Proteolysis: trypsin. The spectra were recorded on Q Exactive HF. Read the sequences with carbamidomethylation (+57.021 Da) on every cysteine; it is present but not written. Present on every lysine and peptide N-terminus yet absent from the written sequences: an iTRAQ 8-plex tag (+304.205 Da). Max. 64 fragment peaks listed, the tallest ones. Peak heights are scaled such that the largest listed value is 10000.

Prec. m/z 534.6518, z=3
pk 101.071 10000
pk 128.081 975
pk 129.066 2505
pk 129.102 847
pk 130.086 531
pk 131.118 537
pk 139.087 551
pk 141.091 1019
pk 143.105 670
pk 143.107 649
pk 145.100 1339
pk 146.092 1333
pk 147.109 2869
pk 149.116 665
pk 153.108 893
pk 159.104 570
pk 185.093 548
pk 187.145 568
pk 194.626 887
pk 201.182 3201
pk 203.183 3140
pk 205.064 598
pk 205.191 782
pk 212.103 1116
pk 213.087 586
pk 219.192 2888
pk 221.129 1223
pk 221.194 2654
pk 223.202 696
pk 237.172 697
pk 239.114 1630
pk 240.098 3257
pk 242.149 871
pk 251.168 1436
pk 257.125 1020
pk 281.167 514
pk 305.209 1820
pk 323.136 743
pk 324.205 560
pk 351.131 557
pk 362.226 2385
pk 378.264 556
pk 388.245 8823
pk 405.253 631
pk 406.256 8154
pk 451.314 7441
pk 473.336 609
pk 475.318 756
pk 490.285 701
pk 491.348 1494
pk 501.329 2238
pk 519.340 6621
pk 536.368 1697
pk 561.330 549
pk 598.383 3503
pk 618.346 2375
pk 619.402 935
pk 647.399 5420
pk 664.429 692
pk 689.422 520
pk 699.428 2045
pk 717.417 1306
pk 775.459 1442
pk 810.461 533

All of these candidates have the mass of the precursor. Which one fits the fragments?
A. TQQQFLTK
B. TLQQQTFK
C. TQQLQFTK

TLQQQTFK, listed as B. Compare the matched b and y ions: 2 for A, 7 for B and 4 for C.

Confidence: 0.99
Ion assignments: 101.07: imm Q; 406.26: b1; 451.31: y1; 519.34: b2; 647.40: b3; 598.38: y2; 501.33: b2-H2O; 699.43: y3; 305.21: whole tag; 491.35: a2; 775.46: b4; 619.40: a3; 378.26: a1; 810.46: y4-NH3